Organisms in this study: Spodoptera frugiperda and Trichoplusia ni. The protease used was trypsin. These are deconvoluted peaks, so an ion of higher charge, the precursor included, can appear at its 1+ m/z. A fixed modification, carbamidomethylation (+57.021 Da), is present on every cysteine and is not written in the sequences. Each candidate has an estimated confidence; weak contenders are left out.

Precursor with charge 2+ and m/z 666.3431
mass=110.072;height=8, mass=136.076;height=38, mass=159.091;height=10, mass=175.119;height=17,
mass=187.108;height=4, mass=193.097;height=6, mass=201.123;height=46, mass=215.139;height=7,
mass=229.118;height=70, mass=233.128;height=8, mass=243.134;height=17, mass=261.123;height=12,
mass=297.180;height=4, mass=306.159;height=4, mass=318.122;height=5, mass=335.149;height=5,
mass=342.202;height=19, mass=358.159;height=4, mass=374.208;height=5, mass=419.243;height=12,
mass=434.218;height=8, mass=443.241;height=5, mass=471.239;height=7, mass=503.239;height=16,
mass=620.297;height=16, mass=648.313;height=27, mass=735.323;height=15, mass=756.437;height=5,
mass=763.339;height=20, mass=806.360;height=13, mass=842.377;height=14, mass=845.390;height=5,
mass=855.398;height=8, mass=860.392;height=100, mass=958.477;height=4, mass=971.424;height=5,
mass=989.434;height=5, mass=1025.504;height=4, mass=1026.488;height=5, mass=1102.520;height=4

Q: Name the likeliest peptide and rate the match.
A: PYLINLDPACR (0.99)

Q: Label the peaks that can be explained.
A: 136.076 Y immonium | 175.119 y1 | 503.239 y4 | 261.123 b2 | 233.128 a2 | 374.208 b3 | 335.149 y2 | 845.390 y7 | 318.122 y2-NH3 | 958.477 y8

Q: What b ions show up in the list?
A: b2 and b3.